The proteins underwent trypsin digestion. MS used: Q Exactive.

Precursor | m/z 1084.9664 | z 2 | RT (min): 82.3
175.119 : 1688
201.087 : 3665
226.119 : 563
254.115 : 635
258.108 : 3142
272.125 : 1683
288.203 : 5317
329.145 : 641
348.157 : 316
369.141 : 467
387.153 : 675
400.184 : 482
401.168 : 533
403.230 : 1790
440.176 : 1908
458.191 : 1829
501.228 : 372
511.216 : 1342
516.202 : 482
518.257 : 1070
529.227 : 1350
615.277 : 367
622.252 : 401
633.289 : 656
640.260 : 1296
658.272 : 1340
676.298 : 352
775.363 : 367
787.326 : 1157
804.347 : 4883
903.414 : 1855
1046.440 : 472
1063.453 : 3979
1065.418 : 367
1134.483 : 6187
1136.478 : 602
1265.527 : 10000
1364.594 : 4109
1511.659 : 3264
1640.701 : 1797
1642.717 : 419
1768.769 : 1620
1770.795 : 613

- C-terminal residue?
  Arginine, i.e. R.

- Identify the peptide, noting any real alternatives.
  EAAEGAEFVMAC[Carbamidomethyl]VGNDDDLR (99%)

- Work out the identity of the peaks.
  - y1 +R, 175.119
- y2 +L, 288.203
- y3 +D, 403.230
- y4 +D, 518.257
- y5 +D, 633.289
- y7 +GN, 804.347
- y8 +V, 903.414
- y9 +C[Carbamidomethyl], 1063.453
- y10 +A, 1134.483
- y11 +M, 1265.527
- y12 +V, 1364.594
- y13 +F, 1511.659
- y14 +E, 1640.701
- y16 +GA, 1768.769
- b2 +EA, 201.087
- b3 +A, 272.125
- b4 +E, 401.168
- b5 +G, 458.191
- b6 +A, 529.227
- b7 +E, 658.272
- y4-NH3, 501.228
- y5-H2O, 615.277
- b3-H2O, 254.115
- b5-H2O, 440.176
- b6-H2O, 511.216
- b7-H2O, 640.260
- b8-H2O, 787.326
- internal AEG, 258.108
- internal AAEG, 329.145
- internal AEF, 348.157
- internal EGAE, 387.153

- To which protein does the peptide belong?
  3-hydroxyisobutyrate dehydrogenase (Pden_4003, A1B975), residues 54 to 73.